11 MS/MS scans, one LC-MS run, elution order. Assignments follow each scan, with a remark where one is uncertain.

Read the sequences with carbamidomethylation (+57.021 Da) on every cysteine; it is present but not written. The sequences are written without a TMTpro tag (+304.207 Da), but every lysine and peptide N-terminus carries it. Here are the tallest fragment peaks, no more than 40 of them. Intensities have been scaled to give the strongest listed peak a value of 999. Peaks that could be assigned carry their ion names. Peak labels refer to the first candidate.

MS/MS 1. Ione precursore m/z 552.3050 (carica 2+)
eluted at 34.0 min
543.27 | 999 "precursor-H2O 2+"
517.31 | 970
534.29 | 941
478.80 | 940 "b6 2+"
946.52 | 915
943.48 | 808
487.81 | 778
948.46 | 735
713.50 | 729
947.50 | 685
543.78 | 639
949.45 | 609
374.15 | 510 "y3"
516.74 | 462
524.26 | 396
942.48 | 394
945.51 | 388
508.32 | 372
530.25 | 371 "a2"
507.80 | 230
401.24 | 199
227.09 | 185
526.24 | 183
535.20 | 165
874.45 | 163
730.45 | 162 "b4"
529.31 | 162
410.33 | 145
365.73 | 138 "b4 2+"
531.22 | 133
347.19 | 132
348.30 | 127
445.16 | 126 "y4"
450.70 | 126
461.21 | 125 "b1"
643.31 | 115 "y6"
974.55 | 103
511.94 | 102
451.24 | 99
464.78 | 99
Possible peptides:
  RPTAPEE | 55%
Neutral mass: 1102.595 Da

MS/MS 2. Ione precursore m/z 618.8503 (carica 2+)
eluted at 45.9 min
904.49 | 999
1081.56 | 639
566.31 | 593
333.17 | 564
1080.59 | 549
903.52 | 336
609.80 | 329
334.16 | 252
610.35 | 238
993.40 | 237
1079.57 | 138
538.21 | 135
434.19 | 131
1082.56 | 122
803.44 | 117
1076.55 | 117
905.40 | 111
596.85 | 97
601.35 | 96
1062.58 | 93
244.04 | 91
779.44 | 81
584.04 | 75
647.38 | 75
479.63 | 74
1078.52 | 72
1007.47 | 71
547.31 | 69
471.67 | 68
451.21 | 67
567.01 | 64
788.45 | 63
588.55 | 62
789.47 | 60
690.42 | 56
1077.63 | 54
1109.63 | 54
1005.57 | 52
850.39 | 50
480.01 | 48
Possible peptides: unknown
Neutral mass: 1235.686 Da

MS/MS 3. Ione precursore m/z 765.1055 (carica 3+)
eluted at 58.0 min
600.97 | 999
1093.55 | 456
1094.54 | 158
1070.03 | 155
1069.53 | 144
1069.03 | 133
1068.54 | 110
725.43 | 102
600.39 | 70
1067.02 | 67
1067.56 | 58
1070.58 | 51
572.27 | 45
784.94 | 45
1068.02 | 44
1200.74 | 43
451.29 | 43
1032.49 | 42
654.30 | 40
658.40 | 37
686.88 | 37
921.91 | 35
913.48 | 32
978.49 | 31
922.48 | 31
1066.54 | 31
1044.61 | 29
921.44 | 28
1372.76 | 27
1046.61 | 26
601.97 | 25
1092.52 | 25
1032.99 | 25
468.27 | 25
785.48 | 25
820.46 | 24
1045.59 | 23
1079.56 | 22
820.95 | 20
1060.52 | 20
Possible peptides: none found
Neutral mass: 2292.295 Da

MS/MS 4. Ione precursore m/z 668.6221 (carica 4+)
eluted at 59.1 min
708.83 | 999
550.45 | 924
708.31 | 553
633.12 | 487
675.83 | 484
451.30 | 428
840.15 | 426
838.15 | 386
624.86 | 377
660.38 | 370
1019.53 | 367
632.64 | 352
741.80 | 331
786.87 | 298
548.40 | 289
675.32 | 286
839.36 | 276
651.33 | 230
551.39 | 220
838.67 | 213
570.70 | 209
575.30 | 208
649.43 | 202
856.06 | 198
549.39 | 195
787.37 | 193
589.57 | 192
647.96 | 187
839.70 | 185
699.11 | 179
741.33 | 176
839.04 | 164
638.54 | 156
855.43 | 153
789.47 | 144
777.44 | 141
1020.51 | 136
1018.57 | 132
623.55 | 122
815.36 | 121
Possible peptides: not identified
Neutral mass: 2670.459 Da

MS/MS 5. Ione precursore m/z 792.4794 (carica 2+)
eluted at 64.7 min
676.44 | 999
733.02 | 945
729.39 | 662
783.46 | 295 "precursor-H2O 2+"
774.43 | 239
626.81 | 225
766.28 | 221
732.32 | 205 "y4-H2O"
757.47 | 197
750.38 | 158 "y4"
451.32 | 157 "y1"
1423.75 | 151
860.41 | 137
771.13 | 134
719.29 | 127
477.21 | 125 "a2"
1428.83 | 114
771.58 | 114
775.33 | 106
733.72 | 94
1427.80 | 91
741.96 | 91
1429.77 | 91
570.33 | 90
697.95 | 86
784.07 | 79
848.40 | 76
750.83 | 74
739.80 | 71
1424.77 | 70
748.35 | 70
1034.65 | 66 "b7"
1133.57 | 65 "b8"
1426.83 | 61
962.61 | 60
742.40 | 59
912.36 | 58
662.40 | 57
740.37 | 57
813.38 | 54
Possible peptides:
  SLLDTEAVK | 40%
Neutral mass: 1582.944 Da

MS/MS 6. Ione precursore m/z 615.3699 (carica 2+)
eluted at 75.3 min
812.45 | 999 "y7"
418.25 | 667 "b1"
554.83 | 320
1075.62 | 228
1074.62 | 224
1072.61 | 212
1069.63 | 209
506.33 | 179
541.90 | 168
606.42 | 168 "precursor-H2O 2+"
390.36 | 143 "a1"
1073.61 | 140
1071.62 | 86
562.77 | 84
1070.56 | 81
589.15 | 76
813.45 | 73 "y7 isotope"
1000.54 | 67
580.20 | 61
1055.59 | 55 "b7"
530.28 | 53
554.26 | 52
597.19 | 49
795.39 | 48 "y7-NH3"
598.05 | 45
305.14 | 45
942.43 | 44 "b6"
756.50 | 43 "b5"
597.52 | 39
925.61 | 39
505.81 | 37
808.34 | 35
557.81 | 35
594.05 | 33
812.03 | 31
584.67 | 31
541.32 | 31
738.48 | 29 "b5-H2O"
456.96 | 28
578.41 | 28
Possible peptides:
  LPPGSWLR | 75%
Neutral mass: 1228.725 Da

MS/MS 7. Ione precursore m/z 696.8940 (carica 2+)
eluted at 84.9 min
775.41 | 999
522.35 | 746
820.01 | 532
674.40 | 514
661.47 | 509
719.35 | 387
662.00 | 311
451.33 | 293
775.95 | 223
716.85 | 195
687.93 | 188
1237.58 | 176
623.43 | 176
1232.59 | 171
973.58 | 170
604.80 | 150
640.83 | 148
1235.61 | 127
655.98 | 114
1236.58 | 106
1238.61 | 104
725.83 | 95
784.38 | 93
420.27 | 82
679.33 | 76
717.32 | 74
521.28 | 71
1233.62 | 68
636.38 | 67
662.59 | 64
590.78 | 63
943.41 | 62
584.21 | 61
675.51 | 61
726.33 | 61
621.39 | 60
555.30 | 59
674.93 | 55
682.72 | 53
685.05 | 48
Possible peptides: no peptide assigned
Neutral mass: 1391.773 Da

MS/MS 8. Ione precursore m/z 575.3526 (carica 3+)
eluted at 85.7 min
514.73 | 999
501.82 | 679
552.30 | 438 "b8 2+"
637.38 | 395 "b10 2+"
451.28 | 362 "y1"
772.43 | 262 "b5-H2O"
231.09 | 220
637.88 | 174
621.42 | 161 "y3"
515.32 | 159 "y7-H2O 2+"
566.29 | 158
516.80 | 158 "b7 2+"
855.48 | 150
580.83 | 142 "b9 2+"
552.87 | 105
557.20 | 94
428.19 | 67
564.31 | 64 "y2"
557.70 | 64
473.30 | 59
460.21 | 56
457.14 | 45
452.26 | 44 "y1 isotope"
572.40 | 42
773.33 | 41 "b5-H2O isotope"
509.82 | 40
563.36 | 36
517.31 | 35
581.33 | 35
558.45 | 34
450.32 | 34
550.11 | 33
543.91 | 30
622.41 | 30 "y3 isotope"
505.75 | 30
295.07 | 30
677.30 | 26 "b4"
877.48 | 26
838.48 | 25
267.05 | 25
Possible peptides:
  ATEALELAGLK | 90%
Chemical formula: C65[13C]14H136N14[15N]4O23
Mass error: -1.0 ppm
From protein: L-proline glycine betaine ABC transport system permease protein ProV (KY5_1421c, A0A291Q410)
Position in protein: 143-153
Neutral mass: 1723.036 Da

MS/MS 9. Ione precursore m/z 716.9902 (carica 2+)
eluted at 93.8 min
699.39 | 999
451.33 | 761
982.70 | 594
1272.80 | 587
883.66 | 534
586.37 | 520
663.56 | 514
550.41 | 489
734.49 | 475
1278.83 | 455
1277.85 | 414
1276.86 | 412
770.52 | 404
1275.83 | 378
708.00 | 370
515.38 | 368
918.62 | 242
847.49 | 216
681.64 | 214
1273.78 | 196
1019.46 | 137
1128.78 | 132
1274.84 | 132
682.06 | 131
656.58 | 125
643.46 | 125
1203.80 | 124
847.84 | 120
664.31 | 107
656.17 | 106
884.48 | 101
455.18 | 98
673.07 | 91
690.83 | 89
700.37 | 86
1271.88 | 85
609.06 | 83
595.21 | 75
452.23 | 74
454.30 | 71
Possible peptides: unidentified
Neutral mass: 1431.966 Da

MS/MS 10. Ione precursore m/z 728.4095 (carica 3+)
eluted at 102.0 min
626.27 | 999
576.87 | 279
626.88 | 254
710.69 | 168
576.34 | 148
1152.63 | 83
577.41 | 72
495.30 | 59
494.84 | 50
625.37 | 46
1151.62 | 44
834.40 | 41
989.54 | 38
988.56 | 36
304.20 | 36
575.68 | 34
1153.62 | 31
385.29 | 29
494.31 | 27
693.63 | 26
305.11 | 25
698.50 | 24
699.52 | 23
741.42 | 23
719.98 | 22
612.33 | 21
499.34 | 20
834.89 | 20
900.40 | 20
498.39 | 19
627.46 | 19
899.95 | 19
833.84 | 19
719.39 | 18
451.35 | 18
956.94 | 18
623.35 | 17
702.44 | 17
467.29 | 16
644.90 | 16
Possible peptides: not identified
Neutral mass: 2182.207 Da

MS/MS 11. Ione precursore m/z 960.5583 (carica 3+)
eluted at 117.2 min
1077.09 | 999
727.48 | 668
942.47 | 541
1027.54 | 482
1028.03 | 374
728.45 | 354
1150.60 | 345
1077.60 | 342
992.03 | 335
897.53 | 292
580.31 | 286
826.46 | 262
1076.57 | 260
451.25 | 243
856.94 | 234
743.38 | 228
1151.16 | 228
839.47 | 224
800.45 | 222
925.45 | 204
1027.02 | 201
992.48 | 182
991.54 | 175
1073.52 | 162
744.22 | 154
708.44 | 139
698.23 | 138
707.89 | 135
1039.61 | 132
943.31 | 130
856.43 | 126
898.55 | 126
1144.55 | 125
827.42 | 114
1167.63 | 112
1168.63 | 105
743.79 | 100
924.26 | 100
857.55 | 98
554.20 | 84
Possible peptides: no confident match
Neutral mass: 2878.653 Da

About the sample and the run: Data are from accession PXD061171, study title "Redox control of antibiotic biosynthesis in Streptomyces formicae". Origin (species): Streptomyces formicae. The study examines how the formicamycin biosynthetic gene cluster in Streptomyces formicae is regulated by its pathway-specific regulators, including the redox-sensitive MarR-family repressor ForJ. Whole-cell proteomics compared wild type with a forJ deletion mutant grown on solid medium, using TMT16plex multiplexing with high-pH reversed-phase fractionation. The peptides come from proteins digested with trypsin. Spectra from Orbitrap Eclipse, fragmentation method CID. Low-resolution MS/MS; allow 0.5 m/z on fragment masses.